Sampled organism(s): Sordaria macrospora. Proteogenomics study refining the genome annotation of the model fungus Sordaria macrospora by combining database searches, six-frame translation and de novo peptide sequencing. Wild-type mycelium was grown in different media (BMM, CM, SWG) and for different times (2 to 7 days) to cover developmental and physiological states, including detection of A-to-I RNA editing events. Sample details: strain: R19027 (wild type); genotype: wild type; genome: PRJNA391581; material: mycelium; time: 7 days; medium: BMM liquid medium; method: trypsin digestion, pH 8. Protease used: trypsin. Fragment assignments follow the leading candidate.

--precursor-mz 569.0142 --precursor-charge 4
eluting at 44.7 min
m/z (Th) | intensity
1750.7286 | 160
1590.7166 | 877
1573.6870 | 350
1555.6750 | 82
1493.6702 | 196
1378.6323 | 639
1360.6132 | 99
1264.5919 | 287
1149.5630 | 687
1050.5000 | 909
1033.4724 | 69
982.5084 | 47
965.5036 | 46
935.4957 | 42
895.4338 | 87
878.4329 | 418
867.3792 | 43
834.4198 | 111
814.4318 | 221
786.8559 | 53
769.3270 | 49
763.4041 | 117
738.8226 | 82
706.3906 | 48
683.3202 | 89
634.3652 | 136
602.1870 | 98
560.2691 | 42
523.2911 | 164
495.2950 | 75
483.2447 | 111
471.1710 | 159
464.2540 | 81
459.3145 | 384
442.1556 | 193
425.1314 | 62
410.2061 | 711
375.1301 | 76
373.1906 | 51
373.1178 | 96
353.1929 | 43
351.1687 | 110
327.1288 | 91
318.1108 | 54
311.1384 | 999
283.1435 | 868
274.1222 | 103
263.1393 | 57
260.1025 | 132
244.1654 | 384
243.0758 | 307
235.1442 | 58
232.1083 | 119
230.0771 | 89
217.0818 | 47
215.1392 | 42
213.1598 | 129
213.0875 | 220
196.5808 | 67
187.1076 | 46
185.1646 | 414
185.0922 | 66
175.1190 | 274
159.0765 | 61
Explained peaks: 175.12 -> y1, 459.31 -> y3, 353.19 -> y5²⁺, 834.42 -> y6, 1050.50 -> y8, 1149.56 -> y9, 1264.59 -> y10, 1378.63 -> y11, 1493.67 -> y12, 1590.72 -> y13, 1750.73 -> y14, 311.14 -> b2, 410.21 -> b3, 523.29 -> b4, 683.32 -> b5, 1033.47 -> y8-NH3, 1360.61 -> y11-H2O, 738.82 -> y12-NH3²⁺, 1573.69 -> y13-NH3, 786.86 -> y13-H2O²⁺, 283.14 -> a2, 495.30 -> a4, 185.09 -> int PD-CO, 185.16 -> int VI-CO, 187.11 -> int VS, 213.09 -> int PD, 213.16 -> int VI, 217.08 -> int SE, 230.08 -> int DN, 235.14 -> int YV-CO, 263.14 -> int YV, 274.12 -> int IC(+57.02), 327.13 -> int PDN, 373.12 -> int C(+57.02)PD, 373.19 -> int VIC(+57.02), 442.16 -> int PDND
Best candidate: FYVIC(+57.02)PDNDVSEEMDKRR
Assignment confidence: 99%
Chemical formula: C96H149N27O33S2; Precursor error: +1.1 ppm; Share of listed intensity explained: 75%